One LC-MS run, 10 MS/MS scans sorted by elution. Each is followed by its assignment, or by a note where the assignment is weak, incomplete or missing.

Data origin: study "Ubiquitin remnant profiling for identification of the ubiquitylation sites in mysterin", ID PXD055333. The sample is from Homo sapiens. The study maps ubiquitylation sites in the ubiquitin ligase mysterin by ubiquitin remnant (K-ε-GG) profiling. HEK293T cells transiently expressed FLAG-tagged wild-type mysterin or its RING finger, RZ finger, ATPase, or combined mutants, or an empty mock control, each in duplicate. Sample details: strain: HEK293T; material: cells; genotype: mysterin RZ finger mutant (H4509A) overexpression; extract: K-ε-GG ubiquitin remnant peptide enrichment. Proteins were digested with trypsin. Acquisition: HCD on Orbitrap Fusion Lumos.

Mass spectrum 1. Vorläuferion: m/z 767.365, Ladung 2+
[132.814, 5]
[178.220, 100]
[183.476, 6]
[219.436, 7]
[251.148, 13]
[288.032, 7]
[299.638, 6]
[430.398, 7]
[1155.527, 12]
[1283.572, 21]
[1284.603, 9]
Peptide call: IHQETFGK[+114.0429]SGC[+57.0215]R
Confidence: low
Alternatives: none
Annotated peaks: 251.148 = b2, 1155.527 = y9, 1283.572 = y10

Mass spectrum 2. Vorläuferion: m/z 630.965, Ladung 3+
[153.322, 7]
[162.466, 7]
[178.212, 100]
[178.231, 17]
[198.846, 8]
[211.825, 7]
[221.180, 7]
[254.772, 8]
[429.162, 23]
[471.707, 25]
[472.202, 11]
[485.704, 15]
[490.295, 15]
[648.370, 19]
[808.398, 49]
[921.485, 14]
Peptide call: MGAHYHC[+57.0215]IIC[+57.0215]SATITR
Confidence: fairly high
Alternatives: none
Cleavages seen: 5 of 15
Annotated peaks: 429.162 = b7²⁺, 485.704 = b8²⁺, 490.295 = y4, 648.370 = y6, 808.398 = y7, 921.485 = y8

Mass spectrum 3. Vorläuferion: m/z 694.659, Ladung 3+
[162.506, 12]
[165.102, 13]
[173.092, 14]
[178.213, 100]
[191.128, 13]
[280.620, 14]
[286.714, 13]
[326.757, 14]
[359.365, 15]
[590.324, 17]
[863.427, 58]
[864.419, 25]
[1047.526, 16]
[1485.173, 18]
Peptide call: EAMNSIC[+57.0215]QTALSADGK[+114.0429]GSK
Confidence: low
Alternatives: none
Annotated peaks: 173.092 = a2, 590.324 = y5, 863.427 = y8, 1047.526 = y10

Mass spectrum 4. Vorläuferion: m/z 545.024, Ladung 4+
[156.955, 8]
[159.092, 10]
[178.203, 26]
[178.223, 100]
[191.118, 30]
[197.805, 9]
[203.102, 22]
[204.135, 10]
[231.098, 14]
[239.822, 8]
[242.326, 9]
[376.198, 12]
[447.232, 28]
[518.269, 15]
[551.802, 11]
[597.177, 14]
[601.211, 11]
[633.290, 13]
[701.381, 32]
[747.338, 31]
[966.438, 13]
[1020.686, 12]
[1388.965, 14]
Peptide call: AFAETHIK[+114.0429]GFTLNDAANSR
Confidence: fairly high
Alternatives: none
Cleavages seen: 5 of 18
Annotated peaks: 191.118 = a2, 376.198 = y3, 447.232 = y4, 518.269 = y5, 633.290 = y6, 747.338 = y7

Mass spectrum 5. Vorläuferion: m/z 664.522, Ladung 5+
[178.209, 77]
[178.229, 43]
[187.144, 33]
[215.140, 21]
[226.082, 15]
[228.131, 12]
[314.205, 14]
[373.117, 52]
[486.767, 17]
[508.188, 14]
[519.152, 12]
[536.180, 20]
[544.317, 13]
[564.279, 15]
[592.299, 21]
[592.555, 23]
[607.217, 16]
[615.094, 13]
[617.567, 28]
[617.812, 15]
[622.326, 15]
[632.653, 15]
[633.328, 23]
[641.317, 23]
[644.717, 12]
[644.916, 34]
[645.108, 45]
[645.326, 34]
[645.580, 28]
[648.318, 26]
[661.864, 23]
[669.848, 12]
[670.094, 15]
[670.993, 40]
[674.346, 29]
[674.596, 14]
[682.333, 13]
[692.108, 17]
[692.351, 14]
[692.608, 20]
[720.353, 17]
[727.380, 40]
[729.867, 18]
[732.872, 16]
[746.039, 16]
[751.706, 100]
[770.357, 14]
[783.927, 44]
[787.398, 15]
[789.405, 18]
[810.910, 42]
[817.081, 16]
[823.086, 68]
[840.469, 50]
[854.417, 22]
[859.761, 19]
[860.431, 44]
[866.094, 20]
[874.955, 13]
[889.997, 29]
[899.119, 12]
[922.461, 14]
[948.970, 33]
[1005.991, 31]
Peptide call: ENM[+15.9949]YAVQTLK[+114.0429]DFQYVDRDGKDQGVNVR
Confidence: fairly high
Alternatives: none
Cleavages seen: 11 of 26
Annotated peaks: 226.082 = b2-H2O, 373.117 = b3-H2O, 486.767 = y9²⁺, 536.180 = b4-H2O, 544.317 = y5, 607.217 = b5-H2O, 622.326 = y11²⁺, 632.653 = y16³⁺, 670.993 = y17³⁺, 751.706 = y18³⁺, 787.398 = y7, 789.405 = y19³⁺, 810.910 = y14²⁺, 823.086 = y20³⁺, 922.461 = y23³⁺, 1005.991 = y17²⁺

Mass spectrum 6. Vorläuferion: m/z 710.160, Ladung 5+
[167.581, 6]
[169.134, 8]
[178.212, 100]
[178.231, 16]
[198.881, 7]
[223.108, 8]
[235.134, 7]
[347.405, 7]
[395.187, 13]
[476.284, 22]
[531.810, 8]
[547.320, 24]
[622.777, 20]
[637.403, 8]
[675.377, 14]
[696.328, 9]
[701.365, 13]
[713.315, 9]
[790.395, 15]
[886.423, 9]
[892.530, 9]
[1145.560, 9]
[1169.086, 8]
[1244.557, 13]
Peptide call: QSPVDIDTHTAKYDPSLK[+114.0429]PLSVSYDQATSLR
Confidence: very low
Alternatives: QSPVDIDTHTAK[+114.0429]YDPSLKPLSVSYDQATSLR [very low]
Annotated peaks for the leading candidate: 395.187 = b4-NH3, 476.284 = y4, 547.320 = y5, 675.377 = y6, 790.395 = y7

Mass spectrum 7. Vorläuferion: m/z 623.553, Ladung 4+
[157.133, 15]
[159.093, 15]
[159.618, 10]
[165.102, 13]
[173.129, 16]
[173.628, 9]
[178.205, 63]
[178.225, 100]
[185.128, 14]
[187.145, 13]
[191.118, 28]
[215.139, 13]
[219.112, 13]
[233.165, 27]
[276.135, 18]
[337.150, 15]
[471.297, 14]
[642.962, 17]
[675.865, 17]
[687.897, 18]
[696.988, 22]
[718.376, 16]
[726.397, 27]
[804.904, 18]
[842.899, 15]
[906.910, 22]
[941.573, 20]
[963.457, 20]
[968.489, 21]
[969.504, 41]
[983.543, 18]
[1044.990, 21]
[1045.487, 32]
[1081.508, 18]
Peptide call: LAFAYLEDLHSEFDEQHGK[+114.0429]K
Confidence: very low
Alternatives: LAFAYLEDLHSEFDEQHGKK[+114.0429] [very low]
Annotated peaks for the leading candidate: 157.133 = a2, 185.128 = b2, 696.988 = y16³⁺, 906.910 = y14²⁺, 963.457 = y15²⁺, 1044.990 = y16²⁺, 1045.487 = y16²⁺ M+1

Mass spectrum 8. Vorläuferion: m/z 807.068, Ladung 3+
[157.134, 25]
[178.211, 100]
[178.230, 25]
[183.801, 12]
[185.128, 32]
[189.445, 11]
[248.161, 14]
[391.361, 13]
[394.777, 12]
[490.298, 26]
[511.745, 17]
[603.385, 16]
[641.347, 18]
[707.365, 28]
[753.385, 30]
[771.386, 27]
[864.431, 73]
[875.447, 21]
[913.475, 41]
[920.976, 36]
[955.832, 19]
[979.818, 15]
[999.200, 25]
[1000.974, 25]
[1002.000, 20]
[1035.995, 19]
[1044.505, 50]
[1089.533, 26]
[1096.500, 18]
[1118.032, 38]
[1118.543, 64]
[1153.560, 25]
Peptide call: LAFSC[+57.0215]IWEMNHNAEILK[+114.0429]TK
Confidence: fairly high
Alternatives: LAFSC[+57.0215]IWEMNHNAEILKTK[+114.0429] [very low]
Cleavages seen: 11 of 18
Annotated peaks for the leading candidate: 157.134 = a2, 185.128 = b2, 248.161 = y2, 490.298 = y3, 603.385 = y4, 641.347 = y10²⁺, 771.386 = y12²⁺, 864.431 = y13²⁺, 920.976 = y14²⁺, 1000.974 = y15²⁺, 1035.995 = y16-NH3²⁺, 1044.505 = y16²⁺, 1118.032 = y17²⁺, 1118.543 = y17²⁺ M+1, 1153.560 = y18²⁺

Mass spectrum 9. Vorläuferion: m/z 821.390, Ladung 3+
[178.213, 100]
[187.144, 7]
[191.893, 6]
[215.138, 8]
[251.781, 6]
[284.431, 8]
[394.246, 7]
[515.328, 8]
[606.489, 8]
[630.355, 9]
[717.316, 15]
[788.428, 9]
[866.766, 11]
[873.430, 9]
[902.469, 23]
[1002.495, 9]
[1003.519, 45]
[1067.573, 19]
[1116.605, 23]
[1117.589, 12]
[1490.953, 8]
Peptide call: GC[+57.0215]K[+114.0429]WAPDGSC[+57.0215]ILTNSADNILR
Confidence: fairly high
Alternatives: none
Cleavages seen: 7 of 20
Annotated peaks: 187.144 = int(LT-CO), 215.138 = int(LT), 515.328 = y4, 630.355 = y5, 717.316 = b5, 788.428 = y7, 873.430 = y16²⁺, 902.469 = y8, 1003.519 = y9, 1116.605 = y10

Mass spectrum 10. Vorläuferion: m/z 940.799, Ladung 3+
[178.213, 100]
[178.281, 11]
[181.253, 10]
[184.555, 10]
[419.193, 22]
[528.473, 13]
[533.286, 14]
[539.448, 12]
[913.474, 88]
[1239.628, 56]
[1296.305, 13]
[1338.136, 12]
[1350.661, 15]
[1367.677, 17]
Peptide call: DVFGLDFGTTSAK[+114.0429]QPTQPASELPSGR
Confidence: low
Alternatives: none
Annotated peaks: 419.193 = b4, 913.474 = y9, 1239.628 = y12, 1350.661 = y13-NH3, 1367.677 = y13